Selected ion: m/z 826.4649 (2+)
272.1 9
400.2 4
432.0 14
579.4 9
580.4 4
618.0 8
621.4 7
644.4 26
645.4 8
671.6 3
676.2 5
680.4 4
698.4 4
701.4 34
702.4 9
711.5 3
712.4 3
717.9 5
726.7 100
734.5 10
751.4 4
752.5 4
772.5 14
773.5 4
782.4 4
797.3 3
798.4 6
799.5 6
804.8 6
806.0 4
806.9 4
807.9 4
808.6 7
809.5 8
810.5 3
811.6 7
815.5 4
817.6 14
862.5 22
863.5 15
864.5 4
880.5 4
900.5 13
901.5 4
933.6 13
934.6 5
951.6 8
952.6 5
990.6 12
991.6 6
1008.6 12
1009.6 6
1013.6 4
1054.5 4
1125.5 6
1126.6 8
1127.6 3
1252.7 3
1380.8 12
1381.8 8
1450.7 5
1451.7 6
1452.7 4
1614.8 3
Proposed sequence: SIPLDLLQAGPFQPR
Reliability: confident, 99%
Runners-up: none found
Monoisotopic mass: 1650.9093 Da
Error: +3.6 ppm
Intensity explained: 67%
Bond coverage: 9 of 14
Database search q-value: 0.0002
Source protein: Chromosome partitioning protein ParB (BAE27_14980, A0A1E7YWR8)
Taxon: Acidithiobacillus caldus
Observed mass: 1650.915 Da
Residues whose order the peaks leave open: S1-I2, P3-D5, P11-F12, P14-R15
Fragment annotation: 272.1 y2, 400.2 y3, 644.4 y5, 645.4 y5 M+1, 701.4 y6, 702.4 y6 M+1, 726.7 y13^2+, 734.5 b7-H2O, 752.5 b7, 772.5 y7, 773.5 y7 M+1, 817.6 precursor-H2O^2+, 862.5 b8-H2O, 880.5 b8, 900.5 y8, 901.5 y8 M+1, 933.6 b9-H2O, 951.6 b9, 952.6 b9 M+1, 990.6 b10-H2O, 1008.6 b10, 1009.6 b10 M+1, 1013.6 y9, 1126.6 y10, 1127.6 y10 M+1, 1252.7 b12, 1380.8 b13, 1381.8 b13 M+1, 1451.7 y13, 1452.7 y13 M+1

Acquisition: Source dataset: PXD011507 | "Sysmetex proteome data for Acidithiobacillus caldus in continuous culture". The sample comes from Acidithiobacillus caldus. Experimental condition: strain: DSM 8584; genome: GCF_000175575.2; setting: axenic continuous culture, 38 °C; medium: Mackintosh basal salt medium with 5 mM potassium tetrathionate, pH 2.0. The digestion used trypsin. Peptides were fragmented with CID and the spectra were recorded on LTQ Orbitrap Elite. Fragments were measured at unit resolution, so match them within 0.5 m/z.